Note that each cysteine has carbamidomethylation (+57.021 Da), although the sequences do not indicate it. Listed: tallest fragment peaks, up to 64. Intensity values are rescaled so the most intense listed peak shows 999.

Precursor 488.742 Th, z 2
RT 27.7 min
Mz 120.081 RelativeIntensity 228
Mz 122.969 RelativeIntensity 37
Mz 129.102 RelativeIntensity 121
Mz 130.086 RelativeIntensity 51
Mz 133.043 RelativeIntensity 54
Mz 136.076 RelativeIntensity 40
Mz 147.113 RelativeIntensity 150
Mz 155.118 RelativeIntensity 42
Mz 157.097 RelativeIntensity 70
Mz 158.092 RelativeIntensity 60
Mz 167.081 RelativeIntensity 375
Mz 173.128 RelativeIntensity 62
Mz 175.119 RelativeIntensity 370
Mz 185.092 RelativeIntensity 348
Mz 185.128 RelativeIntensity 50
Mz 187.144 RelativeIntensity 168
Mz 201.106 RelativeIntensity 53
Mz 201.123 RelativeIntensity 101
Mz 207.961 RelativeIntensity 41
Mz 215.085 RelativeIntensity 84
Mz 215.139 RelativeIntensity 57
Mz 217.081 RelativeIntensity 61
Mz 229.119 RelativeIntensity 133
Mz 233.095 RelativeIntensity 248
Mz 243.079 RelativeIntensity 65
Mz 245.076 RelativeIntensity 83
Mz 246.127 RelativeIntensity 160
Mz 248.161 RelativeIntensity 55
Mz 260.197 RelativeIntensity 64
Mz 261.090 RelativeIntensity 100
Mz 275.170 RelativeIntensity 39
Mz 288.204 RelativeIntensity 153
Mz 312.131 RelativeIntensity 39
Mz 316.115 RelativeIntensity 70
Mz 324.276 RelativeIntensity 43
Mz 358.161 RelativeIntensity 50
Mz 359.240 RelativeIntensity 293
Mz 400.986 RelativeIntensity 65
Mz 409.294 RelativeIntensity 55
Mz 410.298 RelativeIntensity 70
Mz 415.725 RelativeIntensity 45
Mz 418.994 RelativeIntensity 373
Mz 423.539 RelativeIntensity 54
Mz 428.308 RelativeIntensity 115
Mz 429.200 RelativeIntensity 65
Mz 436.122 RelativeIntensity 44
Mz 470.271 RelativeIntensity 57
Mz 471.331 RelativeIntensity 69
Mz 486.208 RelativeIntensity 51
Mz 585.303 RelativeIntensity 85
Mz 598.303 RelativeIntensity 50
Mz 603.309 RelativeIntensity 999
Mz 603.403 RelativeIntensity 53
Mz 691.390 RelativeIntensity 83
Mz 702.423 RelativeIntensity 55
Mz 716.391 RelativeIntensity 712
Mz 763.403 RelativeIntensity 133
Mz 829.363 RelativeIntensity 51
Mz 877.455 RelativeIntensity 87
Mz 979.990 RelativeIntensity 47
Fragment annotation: y_1-NH3 at 158.09; y_1 at 175.12; int. AI at 185.13; int. LD-CO at 201.12; int. DE-CO at 217.08; int. LD at 229.12; a_2 at 233.10; b_2-H2O at 243.08; int. DE at 245.08; b_2 at 261.09; y_2 at 288.20; int. DEA at 316.12; int. LDE at 358.16; y_3 at 359.24; int. LDEA at 429.20; y_4-H2O at 470.27; y_5-H2O at 585.30; y_5 at 603.31; y_6 at 716.39
Likeliest peptide: EMLDEAIR
Match probability: 0.95
Competing matches: none found
Mods: none
Calculated monoisotopic mass: 975.4695 Da
Bonds covered: 5 of 7
Precursor neutral mass: 975.469 Da

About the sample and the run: The digestion used trypsin. Instrument: Q Exactive HF; fragmentation: HCD.